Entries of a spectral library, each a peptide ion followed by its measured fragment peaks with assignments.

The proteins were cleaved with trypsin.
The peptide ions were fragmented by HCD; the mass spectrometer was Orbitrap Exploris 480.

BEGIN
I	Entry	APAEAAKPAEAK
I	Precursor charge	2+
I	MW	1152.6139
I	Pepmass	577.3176
| Product m/z | Abund | Annotation |
| :-: | :-: | :-: |
| 541.798 | 100 | y11 2+ |
| 985.534 | 49 | y10 |
| 169.098 | 45 | b2 |
| 141.103 | 43 | a2 |
| 515.286 | 41 | y5 |
| 785.458 | 40 | y8 |
| 218.151 | 34 | y2 |
| 369.179 | 31 | b4 |
| 914.494 | 31 | y9 |
| 714.419 | 30 | y7 |
| 147.113 | 20 | y1 |
| 440.215 | 18 | b5 |
| 568.312 | 18 | precursor-H2O 2+ |
| 643.380 | 17 | y6 |
| 129.103 | 17 | y1-H2O |
| 298.142 | 15 | internal-PAE |
| 493.277 | 14 | y10 2+ |
| 240.138 | 12 | b3 |
| 639.360 | 12 | b7 |
| 936.495 | 12 | b10 |
| 915.519 | 11 |  |
| 457.757 | 10 | y9 2+ |
| 715.435 | 10 |  |
| 511.259 | 9 | b6 |
| 130.087 | 9 | y1-NH3 |
| 341.185 | 8 | a4 |
| 532.803 | 7 |  |
| 516.296 | 7 |  |
| 896.516 | 7 |  |
| 110.072 | 7 |  |
| 768.403 | 7 |  |
| 212.120 | 6 |  |
| 497.279 | 6 | y5-H2O |
| 865.461 | 6 |  |
| 412.225 | 6 | a5 |
| 1007.519 | 5 | b11 |
| 448.752 | 5 | y9-H2O 2+ |
| 559.269 | 5 |  |
| 541.900 | 4 |  |
| 559.810 | 4 |  |
END
Estimated confidence: confident

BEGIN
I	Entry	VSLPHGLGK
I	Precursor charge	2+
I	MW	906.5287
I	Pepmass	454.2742
| Product m/z | Abund | Annotation |
| :-: | :-: | :-: |
| 608.354 | 100 | y6 |
| 808.473 | 41 | y8 |
| 304.681 | 26 | y6 2+ |
| 187.109 | 21 | b2 |
| 374.242 | 19 | y4 |
| 511.302 | 16 | y5 |
| 721.441 | 15 | y7 |
| 159.114 | 14 | a2 |
| 590.344 | 14 |  |
| 282.183 | 11 | b3-H2O |
| 361.224 | 10 | y7 2+ |
| 405.229 | 8 | internal-LPHG |
| 235.120 | 8 | internal-PH |
| 521.286 | 7 |  |
| 173.129 | 7 | internal-SL-CO |
| 256.154 | 6 | y5 2+ |
| 204.135 | 6 | y2 |
| 404.739 | 5 | y8 2+ |
| 462.251 | 4 | internal-PHGLG |
| 169.098 | 4 | b2-H2O |
| 480.256 | 4 |  |
| 605.341 | 3 |  |
| 201.123 | 3 | internal-SL |
| 295.676 | 3 |  |
| 147.114 | 3 | y1 |
| 129.103 | 3 | y1-H2O |
| 292.143 | 3 | internal-PHG |
| 573.318 | 3 | b6-H2O |
| 790.461 | 3 | y8-H2O |
| 217.110 | 3 |  |
| 703.428 | 2 |  |
| 493.288 | 2 |  |
| 377.232 | 2 |  |
| 818.457 | 2 |  |
| 409.733 | 2 |  |
| 393.192 | 2 |  |
| 130.087 | 2 | y1-NH3 |
| 704.420 | 2 | b7 |
| 492.258 | 2 |  |
| 207.125 | 2 | internal-PH-CO |
END
Estimated confidence: confident